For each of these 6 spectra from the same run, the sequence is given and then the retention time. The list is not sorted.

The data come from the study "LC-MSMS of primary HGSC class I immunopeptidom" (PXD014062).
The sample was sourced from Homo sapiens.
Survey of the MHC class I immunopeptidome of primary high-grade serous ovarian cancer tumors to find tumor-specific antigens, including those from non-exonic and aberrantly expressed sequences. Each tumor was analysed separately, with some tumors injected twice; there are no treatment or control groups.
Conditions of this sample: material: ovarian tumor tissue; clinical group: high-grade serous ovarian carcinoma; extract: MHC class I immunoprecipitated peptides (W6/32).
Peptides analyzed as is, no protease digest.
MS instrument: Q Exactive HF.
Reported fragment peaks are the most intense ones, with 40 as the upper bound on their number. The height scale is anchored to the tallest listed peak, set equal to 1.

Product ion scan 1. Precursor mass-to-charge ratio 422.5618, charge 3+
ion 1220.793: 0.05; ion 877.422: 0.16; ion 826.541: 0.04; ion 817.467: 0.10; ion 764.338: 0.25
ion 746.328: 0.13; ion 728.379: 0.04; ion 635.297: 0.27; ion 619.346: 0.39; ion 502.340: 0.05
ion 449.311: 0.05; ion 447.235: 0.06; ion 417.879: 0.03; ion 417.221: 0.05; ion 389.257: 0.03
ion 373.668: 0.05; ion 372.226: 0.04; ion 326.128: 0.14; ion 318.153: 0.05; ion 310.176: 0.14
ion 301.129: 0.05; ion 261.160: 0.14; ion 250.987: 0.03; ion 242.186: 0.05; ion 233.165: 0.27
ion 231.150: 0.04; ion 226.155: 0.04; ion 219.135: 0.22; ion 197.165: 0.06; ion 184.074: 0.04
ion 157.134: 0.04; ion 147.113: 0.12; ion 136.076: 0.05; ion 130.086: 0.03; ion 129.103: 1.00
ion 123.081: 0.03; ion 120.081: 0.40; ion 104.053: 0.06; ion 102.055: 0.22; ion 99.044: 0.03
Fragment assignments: y(1) 147.113, y(2) 310.176, y(3) 447.235, y(5) 635.297, y(5)^2 318.153, y(6) 764.338, y(7) 877.422, b(2) 242.186, b(3) 389.257, b(4) 502.340, y(1)-H2O 129.103, y(1)-NH3 130.086, y(6)-H2O 746.328, y(6)-H2O^2 373.668, b(3)-NH3 372.226, int(GMH) 326.128, immonium E 102.055, immonium M 104.053, immonium F 120.081, immonium Y 136.076
Candidate sequences:
1) KLFLEGMHYK | 0.99
Eluted at 63.6 min

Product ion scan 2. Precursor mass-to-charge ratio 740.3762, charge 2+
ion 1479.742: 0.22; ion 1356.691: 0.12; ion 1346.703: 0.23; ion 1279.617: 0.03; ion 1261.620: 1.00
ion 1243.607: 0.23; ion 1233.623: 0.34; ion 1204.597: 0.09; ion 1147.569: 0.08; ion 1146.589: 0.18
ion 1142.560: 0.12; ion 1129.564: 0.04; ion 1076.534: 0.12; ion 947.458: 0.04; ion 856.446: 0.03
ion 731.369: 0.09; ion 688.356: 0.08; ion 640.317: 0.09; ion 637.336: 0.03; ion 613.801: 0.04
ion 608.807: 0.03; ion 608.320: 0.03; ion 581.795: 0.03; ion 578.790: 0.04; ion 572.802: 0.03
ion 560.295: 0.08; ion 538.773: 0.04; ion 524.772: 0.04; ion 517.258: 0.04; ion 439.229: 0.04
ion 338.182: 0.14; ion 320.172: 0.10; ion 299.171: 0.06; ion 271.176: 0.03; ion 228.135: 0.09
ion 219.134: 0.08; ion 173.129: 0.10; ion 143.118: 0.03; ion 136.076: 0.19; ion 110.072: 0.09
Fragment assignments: y(2) 219.134, y(12) 1142.560, y(13) 1279.617, y(13)^2 640.317, b(3) 338.182, b(4) 439.229, b(8) 856.446, b(10) 1076.534, b(10)^2 538.773, b(11) 1147.569, b(12) 1204.597, b(13) 1261.620, y(14)-NH3^2 688.356, b(3)-H2O 320.172, b(11)-H2O 1129.564, b(13)-H2O 1243.607, b(14)-H2O 1356.691, a(2) 173.129, a(13) 1233.623, prec-H2O^2 731.369, prec 1479.742, int(GGL) 228.135, int(AGGL) 299.171, immonium H 110.072, immonium Y 136.076
Candidate sequences:
1) SIHTKTTSGYAGGLS | 0.99
Eluted at 36.0 min

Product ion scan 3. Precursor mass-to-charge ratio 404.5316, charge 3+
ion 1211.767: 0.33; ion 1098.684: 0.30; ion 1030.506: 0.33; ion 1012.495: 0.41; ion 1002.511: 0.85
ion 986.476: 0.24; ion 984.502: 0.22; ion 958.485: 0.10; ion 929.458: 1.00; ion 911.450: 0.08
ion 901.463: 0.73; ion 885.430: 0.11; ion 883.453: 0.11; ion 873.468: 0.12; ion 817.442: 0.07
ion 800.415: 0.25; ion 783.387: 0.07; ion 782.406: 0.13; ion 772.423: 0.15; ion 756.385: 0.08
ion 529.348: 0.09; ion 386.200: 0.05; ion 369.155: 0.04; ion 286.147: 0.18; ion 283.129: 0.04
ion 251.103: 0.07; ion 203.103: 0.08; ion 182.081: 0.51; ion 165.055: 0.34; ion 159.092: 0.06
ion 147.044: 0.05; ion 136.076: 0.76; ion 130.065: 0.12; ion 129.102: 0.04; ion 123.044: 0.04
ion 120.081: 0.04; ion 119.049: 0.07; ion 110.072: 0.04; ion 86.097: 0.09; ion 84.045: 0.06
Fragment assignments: y(1) 182.081, y(2) 283.129, b(6) 800.415, b(7) 929.458, b(8) 1030.506, b(6)-H2O 782.406, b(6)-NH3 783.387, b(7)-H2O 911.450, b(8)-H2O 1012.495, a(6) 772.423, a(7) 901.463, a(8) 1002.511, immonium E-H2O 84.045, immonium Y 136.076, immonium W 159.092
Candidate sequences:
1) ERARWTETY | 0.99
Eluted at 44.8 min

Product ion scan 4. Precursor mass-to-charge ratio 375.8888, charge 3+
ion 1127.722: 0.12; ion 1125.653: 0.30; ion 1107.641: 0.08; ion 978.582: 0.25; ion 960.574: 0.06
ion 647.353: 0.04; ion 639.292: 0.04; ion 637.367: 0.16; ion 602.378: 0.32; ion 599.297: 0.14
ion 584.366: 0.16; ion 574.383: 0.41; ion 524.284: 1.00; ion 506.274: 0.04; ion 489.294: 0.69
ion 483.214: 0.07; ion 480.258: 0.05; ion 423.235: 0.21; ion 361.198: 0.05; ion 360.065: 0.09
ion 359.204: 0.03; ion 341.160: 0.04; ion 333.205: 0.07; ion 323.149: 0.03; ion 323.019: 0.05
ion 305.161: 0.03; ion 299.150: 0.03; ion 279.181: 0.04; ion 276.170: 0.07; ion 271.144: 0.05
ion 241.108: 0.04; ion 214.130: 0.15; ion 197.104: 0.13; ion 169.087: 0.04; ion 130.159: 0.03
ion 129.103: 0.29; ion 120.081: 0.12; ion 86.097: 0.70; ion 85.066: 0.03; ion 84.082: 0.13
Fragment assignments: y(3) 423.235, y(4) 524.284, y(5) 637.367, b(2) 214.130, b(3) 361.198, b(4) 489.294, b(5) 602.378, b(8) 960.574, y(2)-NH3 305.161, y(4)-H2O 506.274, b(2)-NH3 197.104, b(5)-H2O 584.366, a(3) 333.205, a(5) 574.383, prec 1125.653, int(FK) 276.170, int(TTR) 359.204, immonium K-NH3 84.082, immonium L/I 86.097, immonium F 120.081
Candidate sequences:
1) GRFKITTRF | 0.99
Eluted at 59.2 min

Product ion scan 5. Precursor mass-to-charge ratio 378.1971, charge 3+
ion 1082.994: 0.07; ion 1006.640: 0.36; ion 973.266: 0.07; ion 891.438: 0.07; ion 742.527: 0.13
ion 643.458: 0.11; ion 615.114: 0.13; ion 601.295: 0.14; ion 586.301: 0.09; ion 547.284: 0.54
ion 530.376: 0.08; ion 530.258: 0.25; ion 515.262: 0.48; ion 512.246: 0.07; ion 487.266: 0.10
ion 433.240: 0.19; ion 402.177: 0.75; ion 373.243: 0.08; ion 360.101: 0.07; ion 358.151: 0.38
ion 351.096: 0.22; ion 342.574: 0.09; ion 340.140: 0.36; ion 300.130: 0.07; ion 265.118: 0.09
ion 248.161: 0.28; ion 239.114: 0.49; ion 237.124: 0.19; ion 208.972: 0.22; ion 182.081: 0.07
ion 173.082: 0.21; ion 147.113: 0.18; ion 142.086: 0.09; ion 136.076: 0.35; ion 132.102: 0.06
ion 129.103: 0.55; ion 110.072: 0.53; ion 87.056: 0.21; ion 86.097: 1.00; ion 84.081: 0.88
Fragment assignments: y(1) 147.113, y(2) 248.161, y(4) 433.240, y(5) 547.284, b(2) 239.114, b(3) 402.177, b(4) 515.262, b(5) 586.301, y(1)-H2O 129.103, y(5)-NH3 530.258, y(6)-NH3 601.295, a(4) 487.266, int(TY-CO) 237.124, int(TY) 265.118, int(NGQ) 300.130, immonium K-NH3 84.081, immonium L/I 86.097, immonium N 87.056, immonium H 110.072, immonium Y 136.076
Candidate sequences:
1) HTYLANGQTK | 0.99
Another precursor seems to contribute: KTYVIKRVK [z=3] - y(4) 530.376, y(5) 643.458, y(6) 742.527, y(8) 1006.640
Eluted at 18.6 min

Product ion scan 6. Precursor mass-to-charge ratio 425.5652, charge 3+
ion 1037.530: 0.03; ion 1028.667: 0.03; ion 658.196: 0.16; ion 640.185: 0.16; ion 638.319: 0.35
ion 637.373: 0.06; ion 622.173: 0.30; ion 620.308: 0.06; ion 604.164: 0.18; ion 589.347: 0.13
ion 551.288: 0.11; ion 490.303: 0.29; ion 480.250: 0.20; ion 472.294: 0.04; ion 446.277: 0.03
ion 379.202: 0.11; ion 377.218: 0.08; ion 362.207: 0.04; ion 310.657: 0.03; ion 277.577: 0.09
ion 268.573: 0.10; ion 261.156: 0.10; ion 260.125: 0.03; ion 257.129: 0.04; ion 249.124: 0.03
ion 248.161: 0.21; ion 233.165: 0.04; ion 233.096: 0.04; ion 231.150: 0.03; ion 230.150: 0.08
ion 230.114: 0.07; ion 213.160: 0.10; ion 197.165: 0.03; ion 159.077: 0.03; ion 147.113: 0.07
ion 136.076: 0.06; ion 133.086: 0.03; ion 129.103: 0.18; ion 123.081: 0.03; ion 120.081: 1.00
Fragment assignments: y(1) 147.113, y(2) 248.161, y(3) 379.202, y(4) 480.250, y(5) 551.288, y(6) 638.319, b(2) 230.150, b(3) 377.218, b(4) 490.303, b(5) 637.373, y(1)-H2O 129.103, y(6)-H2O 620.308, y(6)-H2O^2 310.657, b(4)-H2O 472.294, int(SA) 159.077, int(TM) 233.096, int(TF) 249.124, int(SAT) 260.125, int(TFL) 362.207, immonium F 120.081
Candidate sequences:
1) KTFLFSATMTK | 0.99
Eluted at 73.1 min